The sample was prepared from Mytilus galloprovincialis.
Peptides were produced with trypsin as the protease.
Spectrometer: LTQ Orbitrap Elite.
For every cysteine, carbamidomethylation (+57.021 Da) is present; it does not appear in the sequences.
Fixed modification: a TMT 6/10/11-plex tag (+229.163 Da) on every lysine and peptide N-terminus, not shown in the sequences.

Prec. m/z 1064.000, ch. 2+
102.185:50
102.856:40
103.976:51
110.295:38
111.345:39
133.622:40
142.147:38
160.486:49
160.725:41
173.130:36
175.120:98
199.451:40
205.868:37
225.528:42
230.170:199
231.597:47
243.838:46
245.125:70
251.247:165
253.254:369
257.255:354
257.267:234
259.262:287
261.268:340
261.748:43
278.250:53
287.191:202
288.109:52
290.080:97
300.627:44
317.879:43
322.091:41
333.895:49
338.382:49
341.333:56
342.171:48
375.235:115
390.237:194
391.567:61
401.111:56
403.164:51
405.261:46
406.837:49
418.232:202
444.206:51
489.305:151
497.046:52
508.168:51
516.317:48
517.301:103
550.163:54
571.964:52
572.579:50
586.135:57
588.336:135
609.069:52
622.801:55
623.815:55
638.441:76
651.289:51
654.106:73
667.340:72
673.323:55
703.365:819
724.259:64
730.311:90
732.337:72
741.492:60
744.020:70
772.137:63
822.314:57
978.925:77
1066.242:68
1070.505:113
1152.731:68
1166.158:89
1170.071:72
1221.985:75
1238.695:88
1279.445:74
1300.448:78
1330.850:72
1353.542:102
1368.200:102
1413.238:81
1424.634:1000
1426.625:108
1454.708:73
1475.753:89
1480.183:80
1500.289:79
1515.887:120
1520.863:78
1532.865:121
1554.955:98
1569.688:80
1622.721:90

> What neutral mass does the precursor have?
2125.985 Da, obtained as 2 × (m/z − 1.00728).

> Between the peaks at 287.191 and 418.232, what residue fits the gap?
Difference 131.041, in line with methionine (M) (residue mass 131.040).

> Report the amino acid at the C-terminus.
It is arginine (R).

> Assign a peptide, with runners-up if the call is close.
GMVADPEECELYELSR, very high, 99%

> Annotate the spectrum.
y1 at 175.120, y3 at 375.235, y5 at 667.340, y11 at 1424.634, b1 at 287.191, b2 at 418.232, b3 at 517.301, b4 at 588.336, b5 at 703.365, y2-NH3 at 245.125, a2 at 390.237, a3 at 489.305, int. CEL at 403.164, cleaved tag at 230.170

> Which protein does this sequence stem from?
NADPH-ferrihemoprotein reductase (MGAL_10B064900, A0A8B6F0F2), residues 115 to 130.